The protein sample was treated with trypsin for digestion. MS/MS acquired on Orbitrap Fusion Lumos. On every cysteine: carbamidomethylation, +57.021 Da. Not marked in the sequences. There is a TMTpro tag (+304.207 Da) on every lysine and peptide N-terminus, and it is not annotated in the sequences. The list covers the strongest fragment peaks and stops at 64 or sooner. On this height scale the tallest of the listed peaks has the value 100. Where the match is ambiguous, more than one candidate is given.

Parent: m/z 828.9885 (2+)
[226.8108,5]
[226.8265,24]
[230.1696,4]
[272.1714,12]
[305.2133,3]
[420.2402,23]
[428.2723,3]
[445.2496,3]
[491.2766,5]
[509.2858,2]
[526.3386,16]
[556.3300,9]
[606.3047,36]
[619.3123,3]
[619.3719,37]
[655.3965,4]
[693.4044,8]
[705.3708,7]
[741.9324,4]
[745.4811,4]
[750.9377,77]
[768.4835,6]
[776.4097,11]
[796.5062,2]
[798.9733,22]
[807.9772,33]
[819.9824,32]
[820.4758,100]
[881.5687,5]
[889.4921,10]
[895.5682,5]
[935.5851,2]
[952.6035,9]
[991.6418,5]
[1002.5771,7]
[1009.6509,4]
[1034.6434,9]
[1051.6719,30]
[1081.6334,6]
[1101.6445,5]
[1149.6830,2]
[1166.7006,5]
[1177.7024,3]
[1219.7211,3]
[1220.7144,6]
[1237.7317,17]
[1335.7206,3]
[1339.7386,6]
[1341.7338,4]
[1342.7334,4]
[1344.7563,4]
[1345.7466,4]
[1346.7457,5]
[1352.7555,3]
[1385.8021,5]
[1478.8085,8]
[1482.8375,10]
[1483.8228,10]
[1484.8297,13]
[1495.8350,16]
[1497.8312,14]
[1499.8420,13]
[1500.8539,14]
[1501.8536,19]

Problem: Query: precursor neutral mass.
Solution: Taking the proton mass 1.00728 off the m/z and then multiplying by 2 gives 1655.962 Da.

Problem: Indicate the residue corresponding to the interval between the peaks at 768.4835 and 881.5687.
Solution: The step is 113.0852; leucine or isoleucine (L/I) has residue mass 113.0841 and matches it.

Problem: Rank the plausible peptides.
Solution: DADVALLVGARPR
Est. probability: 0.99

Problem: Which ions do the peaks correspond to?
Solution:
820.48: p-NH3++
619.37: y12++
606.30: b3
819.98: p-H2O++
1051.67: y10
420.24: b1
1237.73: y12
526.34: y10++
272.17: y2
776.41: b5
889.49: b6
1034.64: y10-NH3
952.60: y9
556.33: y5
693.40: b11++
705.37: b4
1002.58: b7
1220.71: y12-NH3
768.48: y7
881.57: y8
1101.64: b8
1385.80: b11
1166.70: y11
491.28: b2
655.40: y6
741.93: b12++
305.21: whole tag
428.27: y3
1219.72: y12-H2O
935.59: y9-NH3